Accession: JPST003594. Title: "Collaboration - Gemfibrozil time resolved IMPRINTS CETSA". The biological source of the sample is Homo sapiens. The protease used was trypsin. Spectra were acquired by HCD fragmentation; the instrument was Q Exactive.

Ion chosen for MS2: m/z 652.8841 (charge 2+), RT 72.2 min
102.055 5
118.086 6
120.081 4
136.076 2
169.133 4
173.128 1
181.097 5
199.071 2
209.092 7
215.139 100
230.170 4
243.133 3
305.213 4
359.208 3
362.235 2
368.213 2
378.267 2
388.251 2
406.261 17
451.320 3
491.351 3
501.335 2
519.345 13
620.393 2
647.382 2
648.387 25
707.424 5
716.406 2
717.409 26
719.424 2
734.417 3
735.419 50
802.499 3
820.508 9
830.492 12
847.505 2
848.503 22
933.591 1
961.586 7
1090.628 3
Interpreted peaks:
y1: 118.086
y2: 215.139
b1: 406.261
b2: 519.345
b3: 648.387
b4: 735.419
b5: 848.503
b6: 961.586
b7: 1090.628
b2-H2O: 501.335
b4-H2O: 717.409
b5-H2O: 830.492
a1: 378.267
a2: 491.351
a3: 620.393
a4: 707.424
a5: 820.508
a6: 933.591
internal-IE: 243.133
imm E: 102.055
tag ion: 305.213
Sequence: [+304.2071]-TIESILEPV
Conf.: 99%
Mods: a TMTpro tag on the N-terminus
Elemental formula: C53[13C]7H102N10[15N]2O19
Precursor mass error: -1.8 ppm
Intensity explained: 86%
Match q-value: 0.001
From protein: Vinculin (VCL, P18206)
Position in protein: 8-16
Measured neutral mass: 1303.754 Da
Order not fixed by the main ion series: none